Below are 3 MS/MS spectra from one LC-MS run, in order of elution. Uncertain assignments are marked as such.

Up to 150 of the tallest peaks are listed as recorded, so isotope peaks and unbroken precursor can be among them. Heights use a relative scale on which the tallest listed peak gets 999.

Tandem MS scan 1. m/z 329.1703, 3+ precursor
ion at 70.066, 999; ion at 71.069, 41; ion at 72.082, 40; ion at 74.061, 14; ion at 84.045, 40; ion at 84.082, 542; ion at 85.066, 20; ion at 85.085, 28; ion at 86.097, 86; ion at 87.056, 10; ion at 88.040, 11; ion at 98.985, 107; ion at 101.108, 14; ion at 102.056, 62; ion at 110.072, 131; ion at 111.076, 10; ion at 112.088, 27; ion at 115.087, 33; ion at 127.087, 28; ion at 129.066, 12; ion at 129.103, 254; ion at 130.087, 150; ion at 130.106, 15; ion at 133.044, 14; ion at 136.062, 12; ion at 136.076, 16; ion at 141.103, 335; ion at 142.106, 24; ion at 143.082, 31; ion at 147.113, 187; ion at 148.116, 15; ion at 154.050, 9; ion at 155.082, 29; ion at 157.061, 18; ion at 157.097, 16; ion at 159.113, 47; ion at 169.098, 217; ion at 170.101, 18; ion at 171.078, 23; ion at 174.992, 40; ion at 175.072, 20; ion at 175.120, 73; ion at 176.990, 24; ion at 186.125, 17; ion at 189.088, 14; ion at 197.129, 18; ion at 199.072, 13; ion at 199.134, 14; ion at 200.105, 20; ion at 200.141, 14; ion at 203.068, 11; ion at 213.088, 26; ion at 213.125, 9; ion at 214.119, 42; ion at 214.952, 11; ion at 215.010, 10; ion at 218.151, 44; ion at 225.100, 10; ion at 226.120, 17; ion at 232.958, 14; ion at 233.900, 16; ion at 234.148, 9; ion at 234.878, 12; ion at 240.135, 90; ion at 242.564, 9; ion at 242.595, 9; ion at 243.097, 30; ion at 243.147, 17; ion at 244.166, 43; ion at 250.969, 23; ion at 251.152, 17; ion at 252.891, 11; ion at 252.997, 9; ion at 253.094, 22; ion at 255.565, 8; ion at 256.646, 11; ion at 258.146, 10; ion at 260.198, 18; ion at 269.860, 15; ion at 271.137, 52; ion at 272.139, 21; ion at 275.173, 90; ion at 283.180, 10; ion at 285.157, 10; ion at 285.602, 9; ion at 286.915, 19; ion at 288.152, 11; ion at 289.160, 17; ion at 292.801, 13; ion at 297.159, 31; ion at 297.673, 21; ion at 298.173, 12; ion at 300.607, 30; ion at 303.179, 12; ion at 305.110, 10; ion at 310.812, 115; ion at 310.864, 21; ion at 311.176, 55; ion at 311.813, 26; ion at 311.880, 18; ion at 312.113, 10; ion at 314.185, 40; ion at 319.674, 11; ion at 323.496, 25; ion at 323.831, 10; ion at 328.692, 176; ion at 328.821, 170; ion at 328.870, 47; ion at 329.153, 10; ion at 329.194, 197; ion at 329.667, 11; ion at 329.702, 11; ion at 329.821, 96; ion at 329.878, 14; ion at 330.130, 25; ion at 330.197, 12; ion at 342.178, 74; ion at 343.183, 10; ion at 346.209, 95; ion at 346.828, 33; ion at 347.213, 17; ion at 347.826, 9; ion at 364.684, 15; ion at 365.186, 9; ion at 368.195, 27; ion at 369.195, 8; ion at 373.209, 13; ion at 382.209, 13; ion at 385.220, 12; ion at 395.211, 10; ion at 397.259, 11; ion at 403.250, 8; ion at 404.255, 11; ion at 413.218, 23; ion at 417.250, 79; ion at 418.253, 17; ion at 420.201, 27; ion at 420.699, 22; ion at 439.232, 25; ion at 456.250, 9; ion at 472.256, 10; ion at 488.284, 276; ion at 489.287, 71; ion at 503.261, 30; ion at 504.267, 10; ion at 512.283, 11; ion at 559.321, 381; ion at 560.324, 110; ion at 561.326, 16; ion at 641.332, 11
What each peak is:
m/z 147.113: y1
m/z 74.061: y1++
m/z 260.198: y2
m/z 397.259: y3
m/z 199.134: y3++
m/z 512.283: y4
m/z 256.646: y4++
m/z 641.332: y5
m/z 364.684: y6++
m/z 258.146: b2
m/z 420.201: b7++
m/z 129.103: y1-H2O
m/z 130.087: y1-NH3
m/z 240.135: b2-H2O
m/z 101.108: a1
m/z 323.496: parent-NH3+++
m/z 84.045: Imm-E-H2O
m/z 84.082: Imm-K-NH3
m/z 86.097: Imm-L/I
m/z 88.040: Imm-D
m/z 102.056: Imm-E
m/z 110.072: Imm-H
m/z 85.085: Imm-K-NH3 isotope
m/z 111.076: Imm-H isotope
m/z 130.106: y1-H2O isotope
m/z 148.116: y1 isotope
m/z 323.831: parent-NH3+++ isotope
m/z 365.186: y6++ isotope
m/z 420.699: b7++ isotope
Peptide matches:
#1 KESEDHLK	0.90
Calculated monoisotopic mass: 984.4876 Da; Mass error: +1.5 ppm; Bonds covered: 6 of 7; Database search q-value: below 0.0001; Protein's organism: Homo sapiens; Precursor neutral mass: 984.489 Da

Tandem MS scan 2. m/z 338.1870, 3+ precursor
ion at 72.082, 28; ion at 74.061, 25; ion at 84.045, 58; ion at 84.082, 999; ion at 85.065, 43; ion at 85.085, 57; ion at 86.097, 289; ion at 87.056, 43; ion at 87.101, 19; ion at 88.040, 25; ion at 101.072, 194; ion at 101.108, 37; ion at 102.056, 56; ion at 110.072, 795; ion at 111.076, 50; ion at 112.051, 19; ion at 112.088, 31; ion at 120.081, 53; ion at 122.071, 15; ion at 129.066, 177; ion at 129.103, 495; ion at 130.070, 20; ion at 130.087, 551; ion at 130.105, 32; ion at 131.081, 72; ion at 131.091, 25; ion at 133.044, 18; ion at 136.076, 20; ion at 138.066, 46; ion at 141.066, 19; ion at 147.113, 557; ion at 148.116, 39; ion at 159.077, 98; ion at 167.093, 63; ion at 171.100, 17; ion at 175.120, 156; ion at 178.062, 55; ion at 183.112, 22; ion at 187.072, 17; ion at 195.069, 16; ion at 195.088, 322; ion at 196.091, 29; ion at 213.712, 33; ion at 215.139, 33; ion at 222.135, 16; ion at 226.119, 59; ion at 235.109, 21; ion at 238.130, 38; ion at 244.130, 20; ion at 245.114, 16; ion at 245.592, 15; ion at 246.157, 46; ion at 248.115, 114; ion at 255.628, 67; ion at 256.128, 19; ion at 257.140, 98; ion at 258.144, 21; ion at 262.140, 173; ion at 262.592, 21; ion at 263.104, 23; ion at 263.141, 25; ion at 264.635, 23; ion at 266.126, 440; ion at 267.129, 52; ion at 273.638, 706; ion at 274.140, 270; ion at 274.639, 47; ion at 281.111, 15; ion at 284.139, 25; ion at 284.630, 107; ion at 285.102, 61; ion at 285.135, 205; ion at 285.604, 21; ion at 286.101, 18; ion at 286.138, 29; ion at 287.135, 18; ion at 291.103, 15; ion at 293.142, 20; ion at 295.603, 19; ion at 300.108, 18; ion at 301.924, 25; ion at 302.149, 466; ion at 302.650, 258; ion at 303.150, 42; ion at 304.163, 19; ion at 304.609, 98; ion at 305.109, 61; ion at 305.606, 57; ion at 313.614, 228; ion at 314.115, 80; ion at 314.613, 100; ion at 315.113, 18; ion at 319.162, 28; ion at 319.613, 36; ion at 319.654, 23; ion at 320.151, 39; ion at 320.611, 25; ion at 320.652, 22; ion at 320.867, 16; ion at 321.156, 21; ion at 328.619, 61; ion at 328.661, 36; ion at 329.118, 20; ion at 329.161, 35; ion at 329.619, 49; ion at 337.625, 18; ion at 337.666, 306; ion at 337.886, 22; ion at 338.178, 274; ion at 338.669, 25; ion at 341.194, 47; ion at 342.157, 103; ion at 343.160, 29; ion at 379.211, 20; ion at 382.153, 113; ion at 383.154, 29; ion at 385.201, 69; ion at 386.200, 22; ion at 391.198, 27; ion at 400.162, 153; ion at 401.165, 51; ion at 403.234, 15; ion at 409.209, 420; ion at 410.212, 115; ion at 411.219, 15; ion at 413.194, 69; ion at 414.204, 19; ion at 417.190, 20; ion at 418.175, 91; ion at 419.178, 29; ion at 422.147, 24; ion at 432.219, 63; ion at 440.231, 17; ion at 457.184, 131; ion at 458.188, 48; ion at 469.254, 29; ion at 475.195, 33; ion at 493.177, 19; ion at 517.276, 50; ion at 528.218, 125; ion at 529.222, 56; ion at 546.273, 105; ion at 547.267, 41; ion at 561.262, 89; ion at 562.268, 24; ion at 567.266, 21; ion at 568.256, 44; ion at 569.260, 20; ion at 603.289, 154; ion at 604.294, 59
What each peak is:
m/z 147.113: y1
m/z 74.061: y1++
m/z 131.081: y2++
m/z 129.103: y1-H2O
m/z 130.087: y1-NH3
m/z 244.130: y2-NH3
m/z 101.108: a1
m/z 84.045: Imm-E-H2O
m/z 84.082: Imm-K-NH3
m/z 86.097: Imm-L/I
m/z 87.056: Imm-N
m/z 102.056: Imm-E
m/z 120.081: Imm-F
m/z 136.076: Imm-Y
m/z 85.085: Imm-K-NH3 isotope
m/z 87.101: Imm-L/I isotope
m/z 130.105: y1-H2O isotope
m/z 131.091: y1-NH3 isotope
m/z 148.116: y1 isotope
Peptide matches:
#1 KYEAFLNK	0.45
#2 none of these	0.55
Precursor neutral mass: 1011.539 Da

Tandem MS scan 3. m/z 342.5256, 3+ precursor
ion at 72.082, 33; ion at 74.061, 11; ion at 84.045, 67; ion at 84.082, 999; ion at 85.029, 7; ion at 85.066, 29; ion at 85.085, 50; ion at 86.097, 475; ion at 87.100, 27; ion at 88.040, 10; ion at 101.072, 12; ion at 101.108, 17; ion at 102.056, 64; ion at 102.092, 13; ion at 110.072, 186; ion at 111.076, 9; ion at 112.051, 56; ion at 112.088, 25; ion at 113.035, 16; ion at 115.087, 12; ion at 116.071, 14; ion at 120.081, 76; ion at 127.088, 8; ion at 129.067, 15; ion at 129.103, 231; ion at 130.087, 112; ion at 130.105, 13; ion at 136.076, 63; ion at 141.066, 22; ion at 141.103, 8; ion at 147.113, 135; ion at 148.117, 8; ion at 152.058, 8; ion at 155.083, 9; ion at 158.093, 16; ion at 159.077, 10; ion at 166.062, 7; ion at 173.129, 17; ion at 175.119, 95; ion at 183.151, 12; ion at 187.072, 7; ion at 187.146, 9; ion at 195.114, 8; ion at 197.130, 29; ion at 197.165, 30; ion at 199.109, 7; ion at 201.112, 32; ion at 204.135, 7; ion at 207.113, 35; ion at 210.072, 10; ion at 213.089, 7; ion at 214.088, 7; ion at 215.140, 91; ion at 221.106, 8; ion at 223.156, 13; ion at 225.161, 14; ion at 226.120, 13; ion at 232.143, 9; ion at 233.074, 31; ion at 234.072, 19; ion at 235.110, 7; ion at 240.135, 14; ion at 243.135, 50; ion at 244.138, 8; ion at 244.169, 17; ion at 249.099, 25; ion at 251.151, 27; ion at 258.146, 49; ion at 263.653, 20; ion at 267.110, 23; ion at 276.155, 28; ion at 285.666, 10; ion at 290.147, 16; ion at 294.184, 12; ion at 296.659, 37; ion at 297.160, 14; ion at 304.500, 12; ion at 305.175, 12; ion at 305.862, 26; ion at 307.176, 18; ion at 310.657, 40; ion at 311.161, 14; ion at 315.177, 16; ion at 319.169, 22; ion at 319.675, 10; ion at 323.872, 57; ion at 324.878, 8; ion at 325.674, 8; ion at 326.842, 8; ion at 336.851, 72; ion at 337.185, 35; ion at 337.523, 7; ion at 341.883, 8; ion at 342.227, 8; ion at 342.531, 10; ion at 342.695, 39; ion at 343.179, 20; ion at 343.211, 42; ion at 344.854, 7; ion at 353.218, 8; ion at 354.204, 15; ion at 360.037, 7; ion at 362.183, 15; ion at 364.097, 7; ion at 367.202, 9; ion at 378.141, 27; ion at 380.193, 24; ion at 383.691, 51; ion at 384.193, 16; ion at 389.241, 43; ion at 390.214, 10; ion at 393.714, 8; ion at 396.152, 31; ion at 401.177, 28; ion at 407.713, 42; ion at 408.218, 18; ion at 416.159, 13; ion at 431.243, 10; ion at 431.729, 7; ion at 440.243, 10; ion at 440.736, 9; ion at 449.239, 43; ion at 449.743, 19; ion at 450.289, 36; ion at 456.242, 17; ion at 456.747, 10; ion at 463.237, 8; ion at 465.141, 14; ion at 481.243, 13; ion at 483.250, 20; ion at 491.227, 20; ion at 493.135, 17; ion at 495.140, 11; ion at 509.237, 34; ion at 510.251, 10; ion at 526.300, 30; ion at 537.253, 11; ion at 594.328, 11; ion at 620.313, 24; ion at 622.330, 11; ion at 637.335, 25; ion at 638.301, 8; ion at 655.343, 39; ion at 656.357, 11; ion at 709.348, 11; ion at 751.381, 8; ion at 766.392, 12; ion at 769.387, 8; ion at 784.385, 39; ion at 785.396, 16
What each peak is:
m/z 147.113: y1
m/z 74.061: y1++
m/z 276.155: y2
m/z 389.241: y3
m/z 526.300: y4
m/z 263.653: y4++
m/z 655.343: y5
m/z 784.385: y6
m/z 449.239: y7++
m/z 637.335: b5
m/z 319.169: b5++
m/z 129.103: y1-H2O
m/z 130.087: y1-NH3
m/z 258.146: y2-H2O
m/z 383.691: y6-H2O++
m/z 225.161: b2-NH3
m/z 353.218: b3-H2O
m/z 354.204: b3-NH3
m/z 483.250: b4-NH3
m/z 310.657: b5-NH3++
m/z 367.202: b6-NH3++
m/z 101.108: a1
m/z 336.851: parent-NH3+++
m/z 362.183: int(EHL-H2O)
m/z 378.141: int(EEH-H2O)
m/z 380.193: int(EHL)
m/z 396.152: int(EEH)
m/z 509.237: int(LEEH)
m/z 84.045: Imm-E-H2O
m/z 84.082: Imm-K-NH3
m/z 86.097: Imm-L/I
m/z 102.056: Imm-E
m/z 110.072: Imm-H
m/z 85.085: Imm-K-NH3 isotope
m/z 87.100: Imm-L/I isotope
m/z 111.076: Imm-H isotope
m/z 130.105: y1-H2O isotope
m/z 148.117: y1 isotope
m/z 311.161: b5-NH3++ isotope
m/z 337.185: parent-NH3+++ isotope
m/z 337.523: parent-NH3+++ 2nd isotope
m/z 384.193: y6-H2O++ isotope
m/z 449.743: y7++ isotope
m/z 785.396: y6 isotope
Peptide matches:
#1 KLEEHLEK	0.99
Calculated monoisotopic mass: 1024.5553 Da; Mass error: -0.3 ppm; Bonds covered: 7 of 7; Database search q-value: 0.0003; Protein's organism: Homo sapiens; Precursor neutral mass: 1024.555 Da

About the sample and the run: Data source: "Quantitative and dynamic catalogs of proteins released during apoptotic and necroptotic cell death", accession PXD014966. Sampled organism(s): Homo sapiens. The sample: treatment: vehicle (DMSO); time: 7 h; method: label-free. Protease used: trypsin. Fragmentation was carried out by HCD.